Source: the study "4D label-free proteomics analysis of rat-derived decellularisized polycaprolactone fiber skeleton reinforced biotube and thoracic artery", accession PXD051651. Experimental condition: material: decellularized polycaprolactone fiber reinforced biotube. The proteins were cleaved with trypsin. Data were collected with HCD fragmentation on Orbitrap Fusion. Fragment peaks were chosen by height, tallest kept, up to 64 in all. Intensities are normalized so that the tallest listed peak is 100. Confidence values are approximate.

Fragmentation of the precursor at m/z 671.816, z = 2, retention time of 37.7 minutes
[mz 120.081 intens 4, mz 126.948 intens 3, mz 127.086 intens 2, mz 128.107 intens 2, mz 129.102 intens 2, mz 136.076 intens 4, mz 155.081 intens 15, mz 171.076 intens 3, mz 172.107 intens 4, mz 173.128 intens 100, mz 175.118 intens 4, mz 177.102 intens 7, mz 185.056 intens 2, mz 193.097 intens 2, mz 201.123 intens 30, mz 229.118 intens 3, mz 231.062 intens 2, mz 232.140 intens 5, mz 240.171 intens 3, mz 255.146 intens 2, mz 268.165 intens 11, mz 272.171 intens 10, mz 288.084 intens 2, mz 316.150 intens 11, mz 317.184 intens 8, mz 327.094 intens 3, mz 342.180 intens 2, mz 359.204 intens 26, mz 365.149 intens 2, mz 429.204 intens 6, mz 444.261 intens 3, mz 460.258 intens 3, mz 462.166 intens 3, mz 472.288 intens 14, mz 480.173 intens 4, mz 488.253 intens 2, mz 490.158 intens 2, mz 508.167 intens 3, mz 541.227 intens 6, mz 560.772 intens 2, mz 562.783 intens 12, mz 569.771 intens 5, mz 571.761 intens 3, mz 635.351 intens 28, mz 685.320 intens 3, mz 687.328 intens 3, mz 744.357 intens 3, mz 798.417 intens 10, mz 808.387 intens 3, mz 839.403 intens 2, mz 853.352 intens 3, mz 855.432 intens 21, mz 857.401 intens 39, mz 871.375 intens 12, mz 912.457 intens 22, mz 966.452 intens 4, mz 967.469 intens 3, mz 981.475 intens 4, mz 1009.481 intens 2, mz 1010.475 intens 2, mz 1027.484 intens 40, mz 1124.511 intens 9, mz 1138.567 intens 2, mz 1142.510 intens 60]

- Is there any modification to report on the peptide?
  Yes; deamidation on N4.

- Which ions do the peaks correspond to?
  y1 +R 175.118, y2 +P 272.171, y3 +S 359.204, y4 +I 472.288, y5 +Y 635.351, y6 +Y 798.417, y7 +G 855.432, y8 +G 912.457, y9 +N(+0.98) 1027.484, y10 +D 1142.510, y10(2+) 571.761, b2 +SL 201.123, b3 +D 316.150, y2-NH3 255.146, y3-NH3 342.180, y9-H2O 1009.481, a2 173.128, internal LD 229.118, internal DN(+0.98) 231.062, internal DN(+0.98)G 288.084, imm. Y 136.076, y9-H2O iso1 1010.475

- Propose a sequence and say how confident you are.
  {"SLDN(+0.98)GGYYISPR": "99%"}